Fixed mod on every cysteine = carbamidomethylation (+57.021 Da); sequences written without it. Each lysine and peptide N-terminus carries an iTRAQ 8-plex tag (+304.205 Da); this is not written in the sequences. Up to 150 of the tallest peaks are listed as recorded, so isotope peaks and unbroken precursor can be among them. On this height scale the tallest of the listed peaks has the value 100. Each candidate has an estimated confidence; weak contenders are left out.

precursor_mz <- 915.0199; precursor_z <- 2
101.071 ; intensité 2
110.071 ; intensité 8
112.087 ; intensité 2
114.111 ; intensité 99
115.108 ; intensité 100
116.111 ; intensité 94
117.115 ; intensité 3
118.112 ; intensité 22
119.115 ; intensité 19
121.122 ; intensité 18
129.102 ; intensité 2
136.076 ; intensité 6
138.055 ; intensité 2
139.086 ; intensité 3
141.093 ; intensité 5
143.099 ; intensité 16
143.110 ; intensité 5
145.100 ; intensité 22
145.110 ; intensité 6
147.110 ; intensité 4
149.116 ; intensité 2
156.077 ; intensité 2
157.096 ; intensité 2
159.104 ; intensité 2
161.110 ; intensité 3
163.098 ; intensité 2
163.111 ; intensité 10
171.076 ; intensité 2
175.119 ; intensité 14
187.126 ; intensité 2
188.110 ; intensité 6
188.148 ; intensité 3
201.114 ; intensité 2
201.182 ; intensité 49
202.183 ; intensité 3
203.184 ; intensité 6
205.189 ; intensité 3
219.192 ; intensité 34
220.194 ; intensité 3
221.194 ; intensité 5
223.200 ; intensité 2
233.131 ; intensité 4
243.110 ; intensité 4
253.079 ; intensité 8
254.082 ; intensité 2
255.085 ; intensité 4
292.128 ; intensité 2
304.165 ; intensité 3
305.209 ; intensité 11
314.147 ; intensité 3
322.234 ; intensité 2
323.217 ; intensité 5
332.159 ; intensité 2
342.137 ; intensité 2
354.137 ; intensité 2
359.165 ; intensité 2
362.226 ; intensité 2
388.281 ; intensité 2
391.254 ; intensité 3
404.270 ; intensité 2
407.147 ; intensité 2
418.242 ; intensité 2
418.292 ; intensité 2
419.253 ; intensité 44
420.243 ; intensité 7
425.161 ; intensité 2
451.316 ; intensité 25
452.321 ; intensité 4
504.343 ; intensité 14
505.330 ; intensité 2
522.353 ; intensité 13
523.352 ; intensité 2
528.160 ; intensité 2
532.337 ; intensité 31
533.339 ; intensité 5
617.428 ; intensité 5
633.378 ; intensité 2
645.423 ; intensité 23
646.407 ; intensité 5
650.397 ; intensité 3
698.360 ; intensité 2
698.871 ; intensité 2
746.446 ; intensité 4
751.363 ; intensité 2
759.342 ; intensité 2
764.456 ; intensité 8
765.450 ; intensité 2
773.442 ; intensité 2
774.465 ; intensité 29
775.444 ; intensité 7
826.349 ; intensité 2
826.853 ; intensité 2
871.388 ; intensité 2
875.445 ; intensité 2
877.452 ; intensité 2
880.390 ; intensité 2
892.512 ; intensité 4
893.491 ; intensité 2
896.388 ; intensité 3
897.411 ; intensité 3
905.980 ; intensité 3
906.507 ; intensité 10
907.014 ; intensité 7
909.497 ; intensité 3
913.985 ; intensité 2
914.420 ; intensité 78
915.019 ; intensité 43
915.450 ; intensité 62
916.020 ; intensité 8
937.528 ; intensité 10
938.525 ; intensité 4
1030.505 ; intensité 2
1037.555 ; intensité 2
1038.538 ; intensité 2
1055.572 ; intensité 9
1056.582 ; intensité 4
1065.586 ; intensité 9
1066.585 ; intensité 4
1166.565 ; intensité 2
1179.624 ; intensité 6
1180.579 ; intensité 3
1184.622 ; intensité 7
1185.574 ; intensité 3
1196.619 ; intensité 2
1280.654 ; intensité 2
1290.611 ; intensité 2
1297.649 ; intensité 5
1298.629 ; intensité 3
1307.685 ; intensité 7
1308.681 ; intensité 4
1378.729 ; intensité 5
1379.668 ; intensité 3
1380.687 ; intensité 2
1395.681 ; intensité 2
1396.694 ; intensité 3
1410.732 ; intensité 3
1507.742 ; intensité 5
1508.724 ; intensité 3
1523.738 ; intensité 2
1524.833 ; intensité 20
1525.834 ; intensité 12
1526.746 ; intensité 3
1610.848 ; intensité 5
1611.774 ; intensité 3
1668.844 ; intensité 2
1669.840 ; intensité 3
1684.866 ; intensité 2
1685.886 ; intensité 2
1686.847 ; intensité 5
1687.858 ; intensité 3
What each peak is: y1 (451.316); y2 (522.353); y4 (764.456); y5 (892.512); y6 (1055.572); y7 (1184.622); b1 (419.253); b2 (532.337); b3 (645.423); b4 (774.465); b5 (937.528); b6 (1065.586); b7 (1179.624); b8 (1307.685); b9 (1378.729); y2-NH3 (505.330); y3-NH3 (633.378); y4-H2O (746.446); y6-NH3 (1038.538); a1 (391.254); a2 (504.343); a3 (617.428); precursor-NH3^2+ (906.507); precursor^2+ (915.019); int(QN) (243.110); int(YQ) (292.128); int(NQA) (314.147); imm(Q) (101.071); imm(Y) (136.076); tag ion (305.209); tag reporter (114.111); tag reporter (115.108); tag reporter (116.111); tag reporter (117.115); tag reporter (118.112); tag reporter (119.115); tag reporter (121.122); y1 isotope (452.321); y2 isotope (523.352); b2 isotope (533.339); precursor-NH3^2+ isotope (907.014); b5 isotope (938.525); y6 isotope (1056.582); b6 isotope (1066.585); b8 isotope (1308.681)
Rank 1: NLLEYQNQAK (very high)
Modifications: only the fixed ones; Matched intensity: 55%; Observed mass: 1828.025 Da

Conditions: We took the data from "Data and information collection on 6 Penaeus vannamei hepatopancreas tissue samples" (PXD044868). Sample source (organism): Penaeus vannamei. Sample details: material: hepatopancreas; treatment: white spot syndrome virus infection; time: 12 h post infection. Protease used: trypsin. Measurements were performed with Q Exactive HF as the instrument.